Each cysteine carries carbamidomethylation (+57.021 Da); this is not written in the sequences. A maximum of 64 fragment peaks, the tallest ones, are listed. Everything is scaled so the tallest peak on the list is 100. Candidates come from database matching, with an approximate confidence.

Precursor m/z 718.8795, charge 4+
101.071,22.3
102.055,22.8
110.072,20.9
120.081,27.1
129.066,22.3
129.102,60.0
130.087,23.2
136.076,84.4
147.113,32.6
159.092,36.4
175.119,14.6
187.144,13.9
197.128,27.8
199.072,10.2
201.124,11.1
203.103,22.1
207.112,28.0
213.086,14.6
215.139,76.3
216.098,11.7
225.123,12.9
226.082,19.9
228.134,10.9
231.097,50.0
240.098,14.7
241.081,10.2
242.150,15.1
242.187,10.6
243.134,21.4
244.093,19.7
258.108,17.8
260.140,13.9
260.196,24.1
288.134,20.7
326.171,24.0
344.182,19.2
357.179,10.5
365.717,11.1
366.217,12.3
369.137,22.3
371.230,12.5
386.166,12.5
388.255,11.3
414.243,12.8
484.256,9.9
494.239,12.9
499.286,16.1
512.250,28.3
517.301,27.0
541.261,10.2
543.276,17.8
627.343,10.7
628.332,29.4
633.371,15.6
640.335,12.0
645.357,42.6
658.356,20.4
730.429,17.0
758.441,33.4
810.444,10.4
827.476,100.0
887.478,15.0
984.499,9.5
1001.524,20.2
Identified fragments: 147.11 is y1; 260.20 is y2; 388.26 is y3; 517.30 is y4; 645.36 is y5; 758.44 is y6; 887.48 is y7; 1001.52 is y8; 243.13 is b2; 344.18 is b3; 129.10 is y1-H2O; 130.09 is y1-NH3; 242.19 is y2-H2O; 371.23 is y3-NH3; 499.29 is y4-H2O; 627.34 is y5-H2O; 628.33 is y5-NH3; 984.50 is y8-NH3; 225.12 is b2-H2O; 326.17 is b3-H2O; 512.25 is b4-H2O; 102.06 is a1; 215.14 is a2; 357.18 is int. LNE; 386.17 is int. QEQ; 101.07 is imm. Q; 159.09 is imm. W
Suggested sequence: EITWLKEEGVKQDTTLNELQEQLK
Match probability: 90%
Observed mass: 2871.489 Da

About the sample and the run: This sample is of Homo sapiens origin. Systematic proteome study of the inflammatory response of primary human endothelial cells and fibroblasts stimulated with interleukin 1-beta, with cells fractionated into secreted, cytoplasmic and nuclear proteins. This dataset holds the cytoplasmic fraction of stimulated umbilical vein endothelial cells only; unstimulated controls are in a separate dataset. Cells stimulated with interleukin 1-beta, fractionated into cytoplasmic fraction; proteins digested for bottom-up data-dependent LC-MS/MS on a Q Exactive Orbitrap; MaxQuant label-free quantification. Sample details: strain: HUVEC (primary human umbilical vein endothelial cells); material: endothelial cells; treatment: interleukin 1-beta; extract: cytoplasmic fraction; method: Q Exactive, data-dependent acquisition, label-free. Enzyme: trypsin. Fragmentation technique: HCD.